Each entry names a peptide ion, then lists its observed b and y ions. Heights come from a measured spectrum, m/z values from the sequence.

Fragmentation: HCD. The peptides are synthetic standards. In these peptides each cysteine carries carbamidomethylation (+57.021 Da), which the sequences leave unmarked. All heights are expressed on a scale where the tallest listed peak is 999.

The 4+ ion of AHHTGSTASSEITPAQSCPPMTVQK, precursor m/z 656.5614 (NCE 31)
147.113 [183][y(1)] 209.103 [68][b(2)] 275.171 [76][y(2)] 346.162 [51][b(3)] 374.240 [46][y(3)]
382.178 [160][b(8)++] 400.720 [367][y(7)++] 425.694 [85][b(9)++] 475.287 [78][y(4)] 533.731 [229][b(11)++]
590.273 [131][b(12)++] 640.797 [241][b(13)++] 672.326 [165][y(12)++] 703.381 [226][y(6)] 722.850 [60][y(13)++]
724.842 [84][b(15)++] 763.348 [122][b(8)] 788.871 [64][b(16)++] 800.433 [999][y(7)] 826.378 [83][b(24)+++]
832.387 [120][b(17)++] 851.400 [64][y(24)+++] 960.464 [198][y(8)] 1047.496 [162][y(9)] 1066.455 [147][b(11)]
1179.539 [72][b(12)] 1280.587 [83][b(13)]

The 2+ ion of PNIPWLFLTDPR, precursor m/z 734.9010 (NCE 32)
175.119 [35][y(1)] 212.103 [721][b(2)] 272.172 [999][y(2)] 325.187 [188][b(3)] 422.240 [10][b(4)]
488.246 [9][y(4)] 572.811 [17][y(9)++] 601.330 [23][y(5)] 608.319 [22][b(5)] 721.403 [24][b(6)]
748.399 [68][y(6)] 861.483 [53][y(7)] 868.472 [20][b(7)] 981.556 [10][b(8)] 1047.562 [58][y(8)]
1144.615 [616][y(9)] 1197.630 [16][b(10)] 1257.699 [32][y(10)] 1371.742 [17][y(11)]

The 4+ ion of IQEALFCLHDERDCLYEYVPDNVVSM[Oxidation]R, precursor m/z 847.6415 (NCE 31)
175.119 [47][y(1)] 242.150 [372][b(2)] 304.165 [8][y(5)++] 322.154 [12][y(2)] 371.193 [107][b(3)]
409.186 [158][y(3)] 442.230 [108][b(4)] 467.227 [839][y(8)++] 508.255 [370][y(4)] 516.761 [33][y(9)++]
555.314 [40][b(5)] 607.323 [67][y(5)] 614.295 [8][b(10)++] 688.649 [29][b(16)+++] 702.382 [25][b(6)]
721.366 [176][y(6)] 731.663 [94][b(17)+++] 814.380 [14][b(13)++] 836.393 [119][y(7)] 862.413 [18][b(7)]
880.903 [12][y(14)++] 894.396 [69][b(14)++] 933.446 [999][y(8)] 950.938 [99][b(15)++] 975.497 [10][b(8)]
1032.469 [174][b(16)++] 1049.472 [58][y(25)+++] 1080.988 [15][y(17)++] 1096.991 [558][b(17)++] 1112.556 [17][b(9)]
1178.522 [344][b(18)++] 1195.578 [29][y(10)] 1227.583 [23][b(10)] 1228.057 [107][b(19)++] 1324.620 [15][y(11)]
1343.588 [20][y(21)++]